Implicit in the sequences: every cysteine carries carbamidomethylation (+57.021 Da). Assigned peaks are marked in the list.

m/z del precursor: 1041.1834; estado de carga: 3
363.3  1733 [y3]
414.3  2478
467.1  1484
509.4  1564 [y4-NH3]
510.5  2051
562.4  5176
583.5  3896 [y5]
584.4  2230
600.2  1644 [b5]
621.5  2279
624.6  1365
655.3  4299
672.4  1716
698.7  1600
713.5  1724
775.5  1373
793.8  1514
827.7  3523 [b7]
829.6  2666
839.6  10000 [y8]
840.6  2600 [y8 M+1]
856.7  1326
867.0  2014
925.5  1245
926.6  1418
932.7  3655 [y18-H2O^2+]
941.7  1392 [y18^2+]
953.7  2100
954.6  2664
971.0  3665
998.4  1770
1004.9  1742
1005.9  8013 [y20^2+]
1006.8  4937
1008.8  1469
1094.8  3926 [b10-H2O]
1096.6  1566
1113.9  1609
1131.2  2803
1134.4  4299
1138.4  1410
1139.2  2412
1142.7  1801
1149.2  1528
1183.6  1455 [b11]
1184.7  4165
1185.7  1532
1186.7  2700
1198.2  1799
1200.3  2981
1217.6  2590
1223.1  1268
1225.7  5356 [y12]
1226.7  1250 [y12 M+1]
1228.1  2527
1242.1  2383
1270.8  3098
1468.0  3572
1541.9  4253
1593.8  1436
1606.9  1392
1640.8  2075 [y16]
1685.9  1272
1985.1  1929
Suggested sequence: SQQQQQVTLAAGLQSSQISDALNAAGYTSR
Probability correct: 0.90
Theoretical neutral mass: 3120.5436 Da
Mass error: -4.9 ppm
Matched intensity: 32%
Source protein: Protein lingerer (lig, Q86S05)
Precursor neutral mass: 3120.528 Da

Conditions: The sample under study is from Drosophila melanogaster. The peptides result from digestion with trypsin. Precursors were fragmented using CID; instrument: LTQ Orbitrap Elite. Fragments were measured at unit resolution, so match them within 0.5 m/z.